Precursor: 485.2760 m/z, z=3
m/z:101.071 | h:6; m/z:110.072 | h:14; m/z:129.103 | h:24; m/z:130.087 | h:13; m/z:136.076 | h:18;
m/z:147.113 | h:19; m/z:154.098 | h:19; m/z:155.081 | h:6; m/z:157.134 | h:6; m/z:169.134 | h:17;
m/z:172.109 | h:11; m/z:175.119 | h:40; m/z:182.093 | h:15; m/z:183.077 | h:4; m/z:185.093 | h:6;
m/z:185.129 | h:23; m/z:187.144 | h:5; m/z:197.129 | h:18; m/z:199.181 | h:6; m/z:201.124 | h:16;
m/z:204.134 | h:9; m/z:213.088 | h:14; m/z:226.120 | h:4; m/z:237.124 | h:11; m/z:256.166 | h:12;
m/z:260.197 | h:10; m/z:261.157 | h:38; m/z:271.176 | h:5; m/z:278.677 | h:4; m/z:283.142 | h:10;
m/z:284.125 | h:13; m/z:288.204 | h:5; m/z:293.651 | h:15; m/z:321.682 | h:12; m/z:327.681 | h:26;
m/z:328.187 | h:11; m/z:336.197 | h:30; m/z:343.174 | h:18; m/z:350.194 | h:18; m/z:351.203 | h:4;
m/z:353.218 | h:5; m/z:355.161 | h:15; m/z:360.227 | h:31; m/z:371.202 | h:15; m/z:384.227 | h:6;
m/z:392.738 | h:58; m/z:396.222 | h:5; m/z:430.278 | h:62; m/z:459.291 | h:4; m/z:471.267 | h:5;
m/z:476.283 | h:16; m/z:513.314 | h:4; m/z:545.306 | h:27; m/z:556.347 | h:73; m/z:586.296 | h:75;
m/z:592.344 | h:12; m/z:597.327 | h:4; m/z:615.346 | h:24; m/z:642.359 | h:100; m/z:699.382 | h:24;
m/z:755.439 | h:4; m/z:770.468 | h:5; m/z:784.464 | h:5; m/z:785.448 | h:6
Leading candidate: RADKDIIPDAAIR
Confidence in the match: very high
Could also be: -
Mods: none
Mass error: +0.9 ppm
Share of listed intensity explained: 39%
Cleavages seen: 9 of 12
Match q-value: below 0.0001
Protein's organism: Neurospora crassa
Peak labels: y6 = 642.359; b5 = 586.296; y4 = 430.278; y1 = 175.119; y5 = 545.306; b6 = 699.382; b3 = 343.174; b6 2+ = 350.194; internal-PDAA = 355.161; b5 2+ = 293.651; internal-PDA = 284.125; internal-AAI = 256.166; y6 2+ = 321.682; b4 = 471.267; y2 = 288.204; y2-NH3 = 271.176; y7 = 755.439

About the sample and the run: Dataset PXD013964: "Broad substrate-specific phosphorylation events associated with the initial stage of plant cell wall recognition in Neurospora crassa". Sample species: Neurospora crassa. The digestion used trypsin. Acquisition instrument: Q Exactive.